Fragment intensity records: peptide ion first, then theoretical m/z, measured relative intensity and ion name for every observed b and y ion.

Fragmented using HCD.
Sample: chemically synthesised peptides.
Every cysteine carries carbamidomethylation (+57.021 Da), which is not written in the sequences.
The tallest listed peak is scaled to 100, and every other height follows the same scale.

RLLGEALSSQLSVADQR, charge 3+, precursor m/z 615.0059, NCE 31
175.119 14 y1
245.124 8 y4^2
303.178 54 y2
320.692 7 b6^2
377.235 9 b7^2
418.204 12 y3
420.751 14 b8^2
489.242 50 y4
528.296 6 b10^2
569.341 16 b5
584.838 6 b11^2
588.310 34 y5
602.320 10 y11^2
640.378 51 b6
675.342 100 y6
753.462 40 b7
787.413 6 y15^2
788.426 44 y7
840.494 21 b8
916.485 11 y8
927.526 10 b9
1003.517 14 y9
1055.584 29 b10
1090.549 7 y10

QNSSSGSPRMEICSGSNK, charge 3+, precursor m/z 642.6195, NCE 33
147.113 15 y1
243.109 13 b2
261.156 17 y2
326.640 1 y6^2
330.141 4 b3
348.188 9 y3
405.209 10 y4
492.241 17 y5
591.274 1 y10^2
639.800 48 y11^2
652.272 22 y6
683.316 20 y12^2
711.827 83 y13^2
755.343 100 y14^2
765.356 9 y7
798.859 66 y15^2
833.351 13 b16^2
842.375 75 y16^2
890.373 5 b17^2
894.399 2 y8
899.396 21 y17^2
1025.439 5 y9
1278.593 3 y11

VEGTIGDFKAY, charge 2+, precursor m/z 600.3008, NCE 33
182.081 31 y1
229.118 100 b2
253.118 12 y2
286.140 46 b3
381.213 47 y3
387.187 20 b4
407.211 3 y7^2
500.271 2 b5
528.282 38 y4
643.309 11 y5
672.320 2 b7
700.330 68 y6
813.414 30 y7
914.462 8 y8
971.483 57 y9
1018.520 3 b10
1100.526 16 y10

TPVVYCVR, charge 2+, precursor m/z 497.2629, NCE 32
175.119 9 y1
199.108 20 b2
274.187 3 y2
298.176 17 b3
299.144 1 y4^2
348.679 1 y5^2
397.245 3 b4
434.218 9 y3
446.739 23 y7^2
597.281 63 y4
696.350 100 y5
720.339 1 b6
795.418 59 y6
892.471 10 y7

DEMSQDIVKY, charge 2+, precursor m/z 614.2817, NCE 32
182.081 54 y1
245.077 100 b2
310.176 70 y2
376.117 12 b3
409.245 17 y3
463.149 6 b4
492.247 2 y8^2
637.356 23 y5
706.235 6 b6
765.414 18 y6
852.446 39 y7
983.487 30 y8